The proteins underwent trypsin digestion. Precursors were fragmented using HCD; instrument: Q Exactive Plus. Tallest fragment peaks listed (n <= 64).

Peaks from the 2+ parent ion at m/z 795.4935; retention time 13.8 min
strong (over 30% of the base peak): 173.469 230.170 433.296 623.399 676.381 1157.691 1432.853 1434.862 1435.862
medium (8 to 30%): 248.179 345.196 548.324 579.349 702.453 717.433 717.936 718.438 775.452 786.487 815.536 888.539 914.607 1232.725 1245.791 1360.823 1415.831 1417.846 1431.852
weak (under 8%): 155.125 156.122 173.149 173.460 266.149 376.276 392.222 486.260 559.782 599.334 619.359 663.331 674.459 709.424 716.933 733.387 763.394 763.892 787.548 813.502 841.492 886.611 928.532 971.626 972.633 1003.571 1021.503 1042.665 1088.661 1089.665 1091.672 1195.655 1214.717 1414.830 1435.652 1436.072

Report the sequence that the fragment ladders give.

The uncharged mass of the precursor at m/z 795.4935 (2+) is 1588.972 Da.

Start at 19.018 (water plus a proton) and follow the y series from the C-terminus:
y1 376.276: +357.258 = K(+229.16)
y2 433.296: +57.020 = G
y3 548.324: +115.028 = D
y4 619.359: +71.035 = A
y5 676.381: +57.022 = G
y6 775.452: +99.071 = V
y7 888.539: +113.087 = L/I
y8 1245.791: +357.252 = K(+229.16)
Delta mass, final y ion to intact peptide (MH+): 344.19 = D with the terminal +229.16

b ions in order from the N-terminus, measured from a proton (1.007):
b1 345.196: +344.189 = D with the terminal +229.16
b2 702.453: +357.257 = K(+229.16)
b3 815.536: +113.083 = L/I
b4 914.607: +99.071 = V
b5 971.626: +57.019 = G
b6 1042.665: +71.039 = A
b7 1157.691: +115.026 = D
b8 1214.717: +57.026 = G
From the final b ion to the whole peptide (MH+ minus water): 357.25 = K(+229.16)

With a calculated mass of 1588.976 Da, [TMT6plex]-DK[TMT6plex]LVGADGK[TMT6plex] is the matched peptide. The masses do not tell L from I, so that choice is not read from the ladders.

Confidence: 99%
Labelled peaks: 230.170 tag ion | 345.196 b1 | 376.276 y1 | 433.296 y2 | 548.324 y3 | 579.349 b7^2+ | 619.359 y4 | 623.399 y8^2+ | 674.459 a2 | 676.381 y5 | 702.453 b2 | 775.452 y6 | 786.487 p-H2O^2+ | 787.548 a3 | 815.536 b3 | 886.611 a4 | 888.539 y7 | 914.607 b4 | 971.626 b5 | 972.633 b5 isotope | 1042.665 b6 | 1157.691 b7 | 1214.717 b8 | 1245.791 y8